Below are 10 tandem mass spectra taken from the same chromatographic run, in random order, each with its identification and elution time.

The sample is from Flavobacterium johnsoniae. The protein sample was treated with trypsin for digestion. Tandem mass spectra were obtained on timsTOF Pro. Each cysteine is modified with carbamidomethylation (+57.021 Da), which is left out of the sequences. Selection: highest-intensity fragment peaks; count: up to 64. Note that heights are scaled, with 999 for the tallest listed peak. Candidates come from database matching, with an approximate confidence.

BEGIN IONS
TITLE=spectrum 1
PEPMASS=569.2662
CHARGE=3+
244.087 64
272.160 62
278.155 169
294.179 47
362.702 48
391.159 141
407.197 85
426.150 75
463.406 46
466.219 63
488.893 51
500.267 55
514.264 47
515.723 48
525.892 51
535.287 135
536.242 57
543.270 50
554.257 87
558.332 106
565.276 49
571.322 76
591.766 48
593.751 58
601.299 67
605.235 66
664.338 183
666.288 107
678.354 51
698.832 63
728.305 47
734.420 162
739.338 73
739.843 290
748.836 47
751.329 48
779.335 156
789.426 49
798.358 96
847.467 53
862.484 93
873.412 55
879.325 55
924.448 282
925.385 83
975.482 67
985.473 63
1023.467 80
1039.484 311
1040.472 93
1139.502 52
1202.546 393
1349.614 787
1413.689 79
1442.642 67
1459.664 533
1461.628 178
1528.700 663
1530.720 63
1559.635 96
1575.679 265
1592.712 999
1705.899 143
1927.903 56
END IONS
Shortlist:
1. IDQFYDM(+15.99)IEKEMK (confidence 0.99)
Annotation:
y12	1592.712
y10	1349.614
y12-64	1528.700
y11-18	1459.664
y9	1202.546
y8	1039.484
y7	924.448
y12-17	1575.679
y5	664.338
y2	278.155
internal-DQF	391.159
y4	535.287
y3	407.197
y11^2	739.338
y8-64	975.482
Retention time: 36.9 min

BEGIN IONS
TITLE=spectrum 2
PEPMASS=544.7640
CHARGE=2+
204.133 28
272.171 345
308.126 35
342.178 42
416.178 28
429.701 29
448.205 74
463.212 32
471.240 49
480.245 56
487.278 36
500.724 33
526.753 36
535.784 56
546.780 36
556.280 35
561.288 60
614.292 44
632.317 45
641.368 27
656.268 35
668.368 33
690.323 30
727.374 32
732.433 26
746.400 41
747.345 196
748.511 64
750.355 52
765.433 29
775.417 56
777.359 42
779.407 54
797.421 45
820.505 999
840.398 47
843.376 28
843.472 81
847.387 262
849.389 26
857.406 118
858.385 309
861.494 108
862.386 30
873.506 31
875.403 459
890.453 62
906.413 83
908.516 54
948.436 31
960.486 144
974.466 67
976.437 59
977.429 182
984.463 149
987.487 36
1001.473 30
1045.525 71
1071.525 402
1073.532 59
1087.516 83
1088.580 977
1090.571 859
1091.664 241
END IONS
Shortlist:
1. NVQDAIDEGK (confidence 0.99)
Annotation:
y8	875.403
y8-17	858.385
y7	747.345
y8-18	857.406
y4	448.205
y9	974.466
y5	561.288
y6	632.317
b3	342.178
y8-17^2	429.701
y2	204.133
Retention time: 17.2 min

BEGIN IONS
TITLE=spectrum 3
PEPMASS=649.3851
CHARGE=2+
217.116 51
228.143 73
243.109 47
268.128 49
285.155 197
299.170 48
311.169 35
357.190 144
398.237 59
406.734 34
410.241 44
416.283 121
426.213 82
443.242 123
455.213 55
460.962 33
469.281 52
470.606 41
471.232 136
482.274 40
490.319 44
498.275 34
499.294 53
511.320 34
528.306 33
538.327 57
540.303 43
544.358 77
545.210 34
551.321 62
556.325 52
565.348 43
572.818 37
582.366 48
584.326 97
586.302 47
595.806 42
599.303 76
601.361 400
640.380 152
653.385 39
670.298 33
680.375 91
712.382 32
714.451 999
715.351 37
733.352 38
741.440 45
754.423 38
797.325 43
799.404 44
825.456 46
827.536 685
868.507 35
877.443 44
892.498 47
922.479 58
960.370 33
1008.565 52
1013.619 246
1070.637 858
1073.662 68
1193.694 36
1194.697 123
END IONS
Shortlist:
1. NIGWLLGQGIVK (confidence 0.99)
Annotation:
y7	714.451
y10	1070.637
y8	827.536
y6	601.361
y9	1013.619
b3	285.155
prec-18^2	640.380
internal-IGW	357.190
b4	471.232
a4	443.242
y4	416.283
b5	584.326
b6-17	680.375
internal-QGIV	398.237
b9-17	922.479
a5	556.325
b3-17	268.128
internal-LGQ	299.170
internal-GQG	243.109
b7	754.423
Retention time: 49.8 min

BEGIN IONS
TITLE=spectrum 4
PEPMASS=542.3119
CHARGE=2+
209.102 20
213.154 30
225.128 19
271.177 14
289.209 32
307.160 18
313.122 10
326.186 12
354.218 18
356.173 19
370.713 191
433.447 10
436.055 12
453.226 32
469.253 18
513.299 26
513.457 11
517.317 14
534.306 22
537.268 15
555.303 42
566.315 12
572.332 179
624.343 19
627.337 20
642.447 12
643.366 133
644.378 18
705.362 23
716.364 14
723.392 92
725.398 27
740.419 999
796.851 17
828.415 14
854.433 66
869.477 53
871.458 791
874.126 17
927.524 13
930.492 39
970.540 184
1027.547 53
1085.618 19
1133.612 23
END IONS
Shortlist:
1. IVMPAHFLR (confidence 0.99)
Annotation:
y6	740.419
y7	871.458
y6^2	370.713
y4	572.332
y5	643.366
y6-17	723.392
y7-17	854.433
y4-17	555.303
internal-PAHF	453.226
internal-AH	209.102
internal-AHF	356.173
internal-AHFL	469.253
y2-17	271.177
b3-18	326.186
Retention time: 34.4 min

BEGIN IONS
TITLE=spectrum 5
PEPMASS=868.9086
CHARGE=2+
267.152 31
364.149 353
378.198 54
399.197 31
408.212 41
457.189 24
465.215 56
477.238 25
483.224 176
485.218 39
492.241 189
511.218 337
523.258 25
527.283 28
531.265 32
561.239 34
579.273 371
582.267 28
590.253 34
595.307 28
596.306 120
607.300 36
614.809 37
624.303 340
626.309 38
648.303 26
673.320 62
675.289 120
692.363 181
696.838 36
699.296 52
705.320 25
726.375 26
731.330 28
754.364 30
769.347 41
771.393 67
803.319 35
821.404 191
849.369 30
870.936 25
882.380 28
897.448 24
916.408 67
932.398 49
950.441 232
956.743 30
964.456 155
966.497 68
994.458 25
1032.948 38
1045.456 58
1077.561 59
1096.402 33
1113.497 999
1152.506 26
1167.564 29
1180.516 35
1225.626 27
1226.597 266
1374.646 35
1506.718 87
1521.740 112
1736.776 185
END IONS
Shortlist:
1. TDFFIYEELSNSGSK (confidence 0.99)
Annotation:
y10	1113.497
y6	579.273
b3	364.149
b5	624.303
b4	511.218
y11	1226.597
y9	950.441
y8	821.404
y5	492.241
y7	692.363
a4	483.224
a5	596.306
b7	916.408
b8	1045.456
y4	378.198
internal-DFFI	523.258
Retention time: 45.7 min

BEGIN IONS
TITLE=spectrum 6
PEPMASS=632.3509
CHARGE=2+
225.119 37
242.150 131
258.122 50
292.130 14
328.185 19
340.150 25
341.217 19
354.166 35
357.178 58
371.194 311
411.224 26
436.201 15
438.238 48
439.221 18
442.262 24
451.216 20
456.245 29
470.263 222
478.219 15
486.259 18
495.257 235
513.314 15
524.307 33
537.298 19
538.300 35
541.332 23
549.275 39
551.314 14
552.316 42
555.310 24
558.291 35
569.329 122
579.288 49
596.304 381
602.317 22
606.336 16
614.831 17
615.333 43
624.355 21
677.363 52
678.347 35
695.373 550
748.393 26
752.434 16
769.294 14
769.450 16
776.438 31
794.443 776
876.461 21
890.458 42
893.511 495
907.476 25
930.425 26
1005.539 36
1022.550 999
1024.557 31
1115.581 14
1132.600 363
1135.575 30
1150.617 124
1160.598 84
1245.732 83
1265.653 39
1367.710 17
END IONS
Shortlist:
1. LQEVVVTGYQK (confidence 0.99)
Annotation:
y9	1022.550
y7	794.443
y6	695.373
y8	893.511
y5	596.304
y10-18	1132.600
b3	371.194
y4	495.257
b4	470.263
b2	242.150
y10	1150.617
b5	569.329
internal-QEV	357.178
y6-18	677.363
y3	438.238
y9-17	1005.539
b3-17	354.166
y6-17	678.347
y7-18	776.438
internal-QEVV	456.245
a5	541.332
internal-EVV	328.185
b7	769.450
internal-YQ	292.130
b5-18	551.314
Retention time: 26.4 min

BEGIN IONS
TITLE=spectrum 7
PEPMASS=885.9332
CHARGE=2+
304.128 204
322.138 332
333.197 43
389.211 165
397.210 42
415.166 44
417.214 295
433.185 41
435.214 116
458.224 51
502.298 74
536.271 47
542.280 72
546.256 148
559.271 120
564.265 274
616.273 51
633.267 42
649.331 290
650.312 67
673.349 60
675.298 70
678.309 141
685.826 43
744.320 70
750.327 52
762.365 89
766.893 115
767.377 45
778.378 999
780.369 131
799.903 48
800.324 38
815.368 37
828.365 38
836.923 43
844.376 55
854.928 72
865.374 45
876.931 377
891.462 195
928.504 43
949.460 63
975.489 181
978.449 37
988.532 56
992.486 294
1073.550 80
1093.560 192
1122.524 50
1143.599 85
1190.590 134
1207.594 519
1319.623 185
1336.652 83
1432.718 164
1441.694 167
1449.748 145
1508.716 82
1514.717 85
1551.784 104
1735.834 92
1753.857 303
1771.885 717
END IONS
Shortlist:
1. GYTLENTTIEM(+15.99)LGNAK (confidence 0.98)
Annotation:
y7	778.378
y11	1207.594
prec-18^2	876.931
b3	322.138
b4-18	417.214
y6	649.331
b5	564.265
b3-18	304.128
y8	891.462
y10	1093.560
y12-17	1319.623
b9-18	975.489
y4	389.211
y13-17	1432.718
b5-18	546.256
y13	1449.748
b6	678.309
y11-17	1190.590
y14-18^2	766.893
y11-64	1143.599
y12	1336.652
y5	502.298
a6	650.312
internal-TLEN	458.224
b10	1122.524
a5	536.271
y14-17^2	767.377
y9-64	928.504
Retention time: 36.5 min

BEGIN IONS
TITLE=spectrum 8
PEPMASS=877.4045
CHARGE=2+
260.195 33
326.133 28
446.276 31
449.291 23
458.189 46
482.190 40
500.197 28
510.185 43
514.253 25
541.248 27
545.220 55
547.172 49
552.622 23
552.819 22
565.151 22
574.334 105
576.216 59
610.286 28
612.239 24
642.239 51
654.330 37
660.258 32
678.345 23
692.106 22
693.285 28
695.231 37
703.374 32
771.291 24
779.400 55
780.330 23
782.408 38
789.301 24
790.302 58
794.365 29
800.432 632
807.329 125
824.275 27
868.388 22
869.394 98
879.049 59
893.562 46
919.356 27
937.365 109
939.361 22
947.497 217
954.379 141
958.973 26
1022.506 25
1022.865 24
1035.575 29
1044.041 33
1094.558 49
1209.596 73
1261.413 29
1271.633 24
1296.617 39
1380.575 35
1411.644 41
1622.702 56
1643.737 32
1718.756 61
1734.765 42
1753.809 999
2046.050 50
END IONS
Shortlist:
1. LNDDSDFFPEQWIK (confidence 0.99)
Annotation:
prec	1753.809
y6	800.432
y7	947.497
b8	954.379
b7	807.329
b8-17	937.365
y4	574.334
y9	1209.596
b7-17	790.302
y13-18	1622.702
b5	545.220
b6-18	642.239
y8	1094.558
b4	458.189
y11	1411.644
y10	1296.617
y6-18	782.408
y2	260.195
y5	703.374
b6	660.258
y3	446.276
b3-17	326.133
b7-18	789.301
prec-18^2	868.388
Retention time: 49.4 min

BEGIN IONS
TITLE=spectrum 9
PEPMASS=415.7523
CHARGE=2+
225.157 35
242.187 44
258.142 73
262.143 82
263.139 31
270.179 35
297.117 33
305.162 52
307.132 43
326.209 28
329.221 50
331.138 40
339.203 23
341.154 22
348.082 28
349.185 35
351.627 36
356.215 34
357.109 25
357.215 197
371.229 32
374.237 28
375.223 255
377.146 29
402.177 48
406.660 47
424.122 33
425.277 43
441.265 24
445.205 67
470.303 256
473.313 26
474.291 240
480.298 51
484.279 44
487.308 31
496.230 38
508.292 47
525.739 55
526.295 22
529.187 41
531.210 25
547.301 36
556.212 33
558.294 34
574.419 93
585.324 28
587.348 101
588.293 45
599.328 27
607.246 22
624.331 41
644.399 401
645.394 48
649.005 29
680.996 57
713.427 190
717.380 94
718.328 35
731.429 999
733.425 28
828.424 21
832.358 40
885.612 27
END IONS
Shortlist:
1. VSGIVLDK (confidence 0.99)
Annotation:
y7	731.429
y6	644.399
y3	375.223
y4	474.291
b4	357.215
y7-18	713.427
y2	262.143
a4	329.221
internal-GIV	270.179
b4-18	339.203
Retention time: 24.3 min

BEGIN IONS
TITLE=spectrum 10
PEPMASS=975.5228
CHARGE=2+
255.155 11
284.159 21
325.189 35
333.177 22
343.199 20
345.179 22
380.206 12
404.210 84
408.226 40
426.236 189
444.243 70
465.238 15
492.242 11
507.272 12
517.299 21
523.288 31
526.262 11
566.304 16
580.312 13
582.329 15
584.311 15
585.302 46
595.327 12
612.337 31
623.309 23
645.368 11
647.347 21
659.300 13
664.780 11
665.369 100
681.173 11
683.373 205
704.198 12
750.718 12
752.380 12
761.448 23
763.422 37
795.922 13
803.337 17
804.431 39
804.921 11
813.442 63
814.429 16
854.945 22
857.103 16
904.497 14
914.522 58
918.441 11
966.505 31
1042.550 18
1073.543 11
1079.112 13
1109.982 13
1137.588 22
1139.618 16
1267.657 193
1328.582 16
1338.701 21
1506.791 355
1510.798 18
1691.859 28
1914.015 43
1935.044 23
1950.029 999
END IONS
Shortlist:
1. AAVTTPAAPQQTPAQLAADK (confidence 0.99)
Annotation:
prec	1950.029
y15	1506.791
b8	683.373
y12	1267.657
b5-18	426.236
b8-18	665.369
y4	404.210
b5	444.243
y8	813.442
y16^2	804.431
b4-18	325.189
b7	612.337
prec-18^2	966.505
b6-18	523.288
y17-17	1691.859
y3	333.177
b12	1137.588
y17^2	854.945
y5	517.299
y13	1338.701
b4	343.199
y10	1042.550
y18^2	904.497
y16-17^2	795.922
y6	645.368
Retention time: 28.0 min